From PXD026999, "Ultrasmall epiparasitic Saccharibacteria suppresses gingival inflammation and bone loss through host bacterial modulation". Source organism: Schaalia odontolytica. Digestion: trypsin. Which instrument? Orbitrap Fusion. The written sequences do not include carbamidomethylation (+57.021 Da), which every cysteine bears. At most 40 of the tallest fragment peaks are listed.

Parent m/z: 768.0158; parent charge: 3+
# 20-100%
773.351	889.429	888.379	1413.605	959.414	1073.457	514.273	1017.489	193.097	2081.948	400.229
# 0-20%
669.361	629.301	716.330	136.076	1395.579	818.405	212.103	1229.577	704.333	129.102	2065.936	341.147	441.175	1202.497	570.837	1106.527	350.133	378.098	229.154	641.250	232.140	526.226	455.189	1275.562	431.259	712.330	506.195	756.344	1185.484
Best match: GYGESKPVAPNENADGSDNPAGR
Match probability: 0.99
Modified residues: none; Calculated mass: 2301.0258 Da; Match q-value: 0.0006; Precursor neutral mass: 2301.026 Da; Peptide ends: one end was not made by the enzyme; Residues whose order the peaks leave open: G1-Y2, G3-V8, P10-N11, P20-A21, G22-R23
Fragment matches: 232.14 y2 | 400.23 y4 | 514.27 y5 | 629.30 y6 | 716.33 y7 | 773.35 y8 | 888.38 y9 | 959.41 y10 | 1073.46 y11 | 1202.50 y12 | 1413.61 y14 | 2081.95 y21 | 818.41 b8 | 1229.58 b12 | 1395.58 y14-18 | 756.34 b15-18(2+) | 193.10 a2 | 212.10 int. PN | 341.15 int. PNE | 350.13 int. YGE | 455.19 int. PNEN | 526.23 int. PNENA | 641.25 int. PNENAD | 136.08 immonium Y